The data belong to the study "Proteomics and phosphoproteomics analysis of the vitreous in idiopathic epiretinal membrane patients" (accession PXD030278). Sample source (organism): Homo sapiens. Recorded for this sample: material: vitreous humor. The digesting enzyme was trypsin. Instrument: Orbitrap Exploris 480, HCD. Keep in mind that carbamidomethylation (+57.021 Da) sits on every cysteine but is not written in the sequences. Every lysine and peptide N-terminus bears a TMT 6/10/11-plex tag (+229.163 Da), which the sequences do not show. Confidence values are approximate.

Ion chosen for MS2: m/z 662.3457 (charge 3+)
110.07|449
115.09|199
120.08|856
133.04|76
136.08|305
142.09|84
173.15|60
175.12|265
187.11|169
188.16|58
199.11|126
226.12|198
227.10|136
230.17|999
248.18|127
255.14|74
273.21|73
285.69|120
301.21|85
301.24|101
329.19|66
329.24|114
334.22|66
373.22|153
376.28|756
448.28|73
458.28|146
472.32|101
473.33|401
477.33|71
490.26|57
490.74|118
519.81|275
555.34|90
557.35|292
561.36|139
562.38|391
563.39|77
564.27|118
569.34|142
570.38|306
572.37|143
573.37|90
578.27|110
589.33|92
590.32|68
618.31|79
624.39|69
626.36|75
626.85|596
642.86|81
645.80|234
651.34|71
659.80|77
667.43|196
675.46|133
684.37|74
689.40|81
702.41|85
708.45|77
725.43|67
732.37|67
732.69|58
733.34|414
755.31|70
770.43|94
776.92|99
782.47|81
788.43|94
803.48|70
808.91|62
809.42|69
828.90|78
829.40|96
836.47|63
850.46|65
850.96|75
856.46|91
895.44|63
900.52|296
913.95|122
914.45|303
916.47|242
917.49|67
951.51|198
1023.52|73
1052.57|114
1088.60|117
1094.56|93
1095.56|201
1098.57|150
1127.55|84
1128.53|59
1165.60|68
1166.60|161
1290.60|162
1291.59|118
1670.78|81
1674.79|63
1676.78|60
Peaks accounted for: no assignments
Peptide call: not identified
Neutral mass: 1984.015 Da